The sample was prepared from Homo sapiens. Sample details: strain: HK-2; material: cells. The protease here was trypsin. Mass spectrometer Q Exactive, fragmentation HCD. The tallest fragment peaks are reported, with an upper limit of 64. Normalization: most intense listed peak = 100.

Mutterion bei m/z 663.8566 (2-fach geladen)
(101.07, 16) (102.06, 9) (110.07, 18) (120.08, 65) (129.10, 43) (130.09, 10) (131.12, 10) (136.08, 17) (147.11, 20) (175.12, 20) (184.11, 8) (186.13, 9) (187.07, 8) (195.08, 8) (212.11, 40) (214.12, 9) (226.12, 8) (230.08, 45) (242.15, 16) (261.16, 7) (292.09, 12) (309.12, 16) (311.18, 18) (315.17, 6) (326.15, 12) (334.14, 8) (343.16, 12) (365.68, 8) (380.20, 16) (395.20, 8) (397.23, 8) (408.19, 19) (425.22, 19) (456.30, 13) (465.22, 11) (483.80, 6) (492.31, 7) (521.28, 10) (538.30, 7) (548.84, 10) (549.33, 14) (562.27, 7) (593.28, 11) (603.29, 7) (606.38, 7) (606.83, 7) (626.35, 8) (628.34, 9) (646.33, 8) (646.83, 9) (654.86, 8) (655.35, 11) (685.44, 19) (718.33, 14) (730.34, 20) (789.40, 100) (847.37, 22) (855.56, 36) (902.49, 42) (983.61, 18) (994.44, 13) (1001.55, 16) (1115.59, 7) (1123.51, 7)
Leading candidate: NPNVLPVQC(+57.02)TGK 0.99
Mods: carbamidomethylation on C9; Formula: C56H95N17O18S; Precursor error: +16.9 ppm; Backbone bonds with an ion: 8 of 11; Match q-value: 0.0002; Observed mass: 1325.699 Da; Termini: one end was not made by the enzyme; Order not fixed by the main ion series: P6-V7, C9-G11
Interpreted peaks:
- imm. Q, 101.07
- y1-H2O, 129.10
- y1-NH3, 130.09
- y1, 147.11
- a2, 184.11
- y2-H2O, 186.13
- b2-NH3, 195.08
- b2, 212.11
- b3-NH3, 309.12
- PNV internal, 311.18
- b3, 326.15
- y7 2+, 395.20
- b4-NH3, 408.19
- b4, 425.22
- y4, 465.22
- b5-NH3, 521.28
- b5, 538.30
- y5, 593.28
- y11 2+, 606.83
- precursor-NH3 2+, 655.35
- y7, 789.40
- y8, 902.49
- y9, 1001.55
- y10, 1115.59